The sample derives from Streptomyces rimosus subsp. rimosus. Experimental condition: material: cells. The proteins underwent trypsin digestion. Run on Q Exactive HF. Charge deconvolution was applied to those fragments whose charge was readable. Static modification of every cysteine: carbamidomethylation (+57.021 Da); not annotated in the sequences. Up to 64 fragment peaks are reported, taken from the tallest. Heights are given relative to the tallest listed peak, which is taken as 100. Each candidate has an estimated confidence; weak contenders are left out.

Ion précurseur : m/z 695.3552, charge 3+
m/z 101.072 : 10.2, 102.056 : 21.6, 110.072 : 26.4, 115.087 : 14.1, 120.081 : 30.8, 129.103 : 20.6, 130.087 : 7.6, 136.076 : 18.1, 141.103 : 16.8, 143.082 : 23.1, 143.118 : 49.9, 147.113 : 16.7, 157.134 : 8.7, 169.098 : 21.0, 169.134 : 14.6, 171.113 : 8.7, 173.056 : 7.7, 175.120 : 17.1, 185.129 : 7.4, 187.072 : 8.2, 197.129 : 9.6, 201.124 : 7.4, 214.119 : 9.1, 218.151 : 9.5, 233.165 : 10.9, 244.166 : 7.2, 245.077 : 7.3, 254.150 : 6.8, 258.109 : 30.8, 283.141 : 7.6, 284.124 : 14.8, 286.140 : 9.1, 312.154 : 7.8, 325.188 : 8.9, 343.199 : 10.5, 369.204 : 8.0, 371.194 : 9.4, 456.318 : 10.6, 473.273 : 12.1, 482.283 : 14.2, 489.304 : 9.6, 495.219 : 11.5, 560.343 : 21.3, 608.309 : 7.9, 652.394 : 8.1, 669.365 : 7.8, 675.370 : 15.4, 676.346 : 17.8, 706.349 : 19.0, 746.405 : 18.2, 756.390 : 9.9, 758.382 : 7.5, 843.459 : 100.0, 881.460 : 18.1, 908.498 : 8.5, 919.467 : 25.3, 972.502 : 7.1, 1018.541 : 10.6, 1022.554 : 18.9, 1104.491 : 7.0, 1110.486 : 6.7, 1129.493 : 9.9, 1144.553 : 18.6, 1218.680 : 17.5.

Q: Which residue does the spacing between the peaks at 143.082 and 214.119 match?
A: The interval measures 71.037 and matches alanine (A), residue mass 71.037.

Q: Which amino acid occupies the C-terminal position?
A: The residue is lysine (K).

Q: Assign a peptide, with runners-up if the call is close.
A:
  AAASLGVADALGDEPADAGTLAK 0.99

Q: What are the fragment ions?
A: 843.459 is y9; 258.109 is int ADA; 143.082 is b2; 102.056 is imm. E; 560.343 is y6; 129.103 is y1-H2O; 1144.553 is y12; 746.405 is y8; 147.113 is y1; 675.370 is y7; 284.124 is int PAD; 115.087 is a2; 343.199 is int AASL; 756.390 is b9; 489.304 is y5; 218.151 is y2; 371.194 is int ADAL; 214.119 is b3; 286.140 is int VAD; 130.087 is y1-NH3; 283.141 is b4-H2O; 201.124 is y2-NH3; 972.502 is y10

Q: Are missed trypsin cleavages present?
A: No, none.

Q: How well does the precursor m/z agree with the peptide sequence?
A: theoretical_mz=695.3551; error=+0.2 ppm.

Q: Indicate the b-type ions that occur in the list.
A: b2, b3 and b9.